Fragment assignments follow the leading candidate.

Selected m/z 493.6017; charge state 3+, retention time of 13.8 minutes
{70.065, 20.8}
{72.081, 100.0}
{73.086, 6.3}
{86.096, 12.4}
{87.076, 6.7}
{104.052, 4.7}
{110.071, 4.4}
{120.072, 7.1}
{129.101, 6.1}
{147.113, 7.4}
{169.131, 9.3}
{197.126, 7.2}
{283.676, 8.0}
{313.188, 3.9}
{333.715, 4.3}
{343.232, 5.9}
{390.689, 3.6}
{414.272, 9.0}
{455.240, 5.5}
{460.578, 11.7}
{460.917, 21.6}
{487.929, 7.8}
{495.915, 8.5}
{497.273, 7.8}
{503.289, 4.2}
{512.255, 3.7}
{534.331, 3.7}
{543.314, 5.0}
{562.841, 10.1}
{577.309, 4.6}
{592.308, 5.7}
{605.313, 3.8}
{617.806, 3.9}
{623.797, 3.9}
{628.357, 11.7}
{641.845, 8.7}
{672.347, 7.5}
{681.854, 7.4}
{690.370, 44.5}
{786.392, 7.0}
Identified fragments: [(147.113, "y1 +K"), (343.232, "y3 +PV"), (414.272, "y4 +A"), (543.314, "y5 +E"), (672.347, "y6 +E"), (786.392, "y7 +N"), (592.308, "y10++ +HFI"), (641.845, "y11++ +V"), (690.370, "y12++ +P"), (460.578, "y12+++"), (197.126, "b2 +VP"), (129.101, "y1-H2O"), (681.854, "y12-NH3++"), (169.131, "a2"), (487.929, "parent-NH3+++"), (70.065, "immonium P"), (72.081, "immonium V"), (86.096, "immonium L/I"), (110.071, "immonium H"), (73.086, "immonium V M+1")]
Best match: VPVHFINEEAPVK (prob. 99%)
Modifications: none
Monoisotopic mass: 1477.7929 Da
Precursor mass error: -6.5 ppm
Cleavages seen: 9 of 12
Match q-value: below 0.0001
Protein's organism: Pseudomonas putida
Neutral mass: 1477.783 Da

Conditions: Taxon: Pseudomonas putida KT2440. Sample conditions: strain: KT2440; material: cell pellet; time: 10 hours. The digest was prepared with trypsin. Spectra were acquired on 6550 iFunnel Q-TOF LC/MS.